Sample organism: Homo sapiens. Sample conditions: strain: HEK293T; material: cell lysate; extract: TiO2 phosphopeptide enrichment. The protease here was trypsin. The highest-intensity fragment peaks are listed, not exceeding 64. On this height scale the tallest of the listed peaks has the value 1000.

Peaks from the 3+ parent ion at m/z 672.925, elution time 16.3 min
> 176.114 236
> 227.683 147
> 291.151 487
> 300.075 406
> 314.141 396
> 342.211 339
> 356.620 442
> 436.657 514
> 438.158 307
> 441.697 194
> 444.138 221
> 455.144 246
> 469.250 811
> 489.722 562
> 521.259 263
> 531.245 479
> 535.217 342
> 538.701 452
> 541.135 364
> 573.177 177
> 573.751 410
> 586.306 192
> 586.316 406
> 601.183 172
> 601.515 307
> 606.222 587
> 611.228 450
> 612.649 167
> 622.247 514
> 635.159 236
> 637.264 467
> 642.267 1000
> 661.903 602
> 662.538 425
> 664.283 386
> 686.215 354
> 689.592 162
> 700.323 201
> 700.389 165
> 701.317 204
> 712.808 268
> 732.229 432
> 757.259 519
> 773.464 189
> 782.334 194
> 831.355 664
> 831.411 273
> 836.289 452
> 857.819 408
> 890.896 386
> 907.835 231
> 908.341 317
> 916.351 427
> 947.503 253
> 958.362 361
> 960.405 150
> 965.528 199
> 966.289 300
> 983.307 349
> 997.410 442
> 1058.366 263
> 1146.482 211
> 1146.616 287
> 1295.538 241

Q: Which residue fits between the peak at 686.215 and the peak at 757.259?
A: Here the gap is 71.044, a match for alanine (A) with its residue mass of 71.037.

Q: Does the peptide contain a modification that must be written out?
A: Yes. Modification list: phosphorylation on Y4 and carbamidomethylation on C13.

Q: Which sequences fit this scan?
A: {"NAEY[Phospho]QANADEMAC[Carbamidomethyl]QGHK": "near certain"}

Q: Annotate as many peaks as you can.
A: 469.25 -> y4; 700.32 -> y6; 831.36 -> y7; 960.41 -> y8; 1146.48 -> y10; 916.35 -> y15++; 686.22 -> b5; 757.26 -> b6; 622.25 -> y11-NH3++; 907.84 -> y15-NH3++; 541.14 -> b4-NH3; 908.34 -> y15-NH3++ iso1

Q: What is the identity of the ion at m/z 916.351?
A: The signal at m/z 916.351 is annotated y15++: the last 15 residues (EYQANADEMACQGHK), charge 2+.

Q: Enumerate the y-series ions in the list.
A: y4, y6, y7, y8, y10 and y15.